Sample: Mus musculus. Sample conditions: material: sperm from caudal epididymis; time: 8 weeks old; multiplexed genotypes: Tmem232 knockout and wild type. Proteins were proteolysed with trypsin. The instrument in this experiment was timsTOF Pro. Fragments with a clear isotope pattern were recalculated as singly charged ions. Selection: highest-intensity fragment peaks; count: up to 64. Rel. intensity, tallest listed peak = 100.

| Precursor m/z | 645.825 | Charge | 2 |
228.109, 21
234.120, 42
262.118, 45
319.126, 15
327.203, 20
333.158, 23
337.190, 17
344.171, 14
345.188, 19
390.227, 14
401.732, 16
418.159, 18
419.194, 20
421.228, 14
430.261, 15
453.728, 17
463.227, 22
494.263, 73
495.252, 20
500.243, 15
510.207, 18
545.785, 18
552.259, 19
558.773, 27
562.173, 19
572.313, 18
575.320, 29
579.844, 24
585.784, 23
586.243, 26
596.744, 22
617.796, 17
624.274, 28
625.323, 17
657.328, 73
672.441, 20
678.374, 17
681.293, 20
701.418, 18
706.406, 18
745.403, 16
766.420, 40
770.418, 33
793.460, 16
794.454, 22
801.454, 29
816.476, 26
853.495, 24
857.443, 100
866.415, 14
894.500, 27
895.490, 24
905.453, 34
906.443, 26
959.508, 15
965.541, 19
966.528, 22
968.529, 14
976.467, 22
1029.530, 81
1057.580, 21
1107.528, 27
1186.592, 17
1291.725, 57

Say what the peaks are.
{"a_2": 234.120, "b_2": 262.118, "b_3": 333.158, "y_4": 494.263, "y_5": 657.328, "y_6": 770.418, "y_7": 857.443, "b_8-H2O": 866.415, "y_9": 1029.530}

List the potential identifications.
#1 NFATSLYSM(ox)IK, 0.99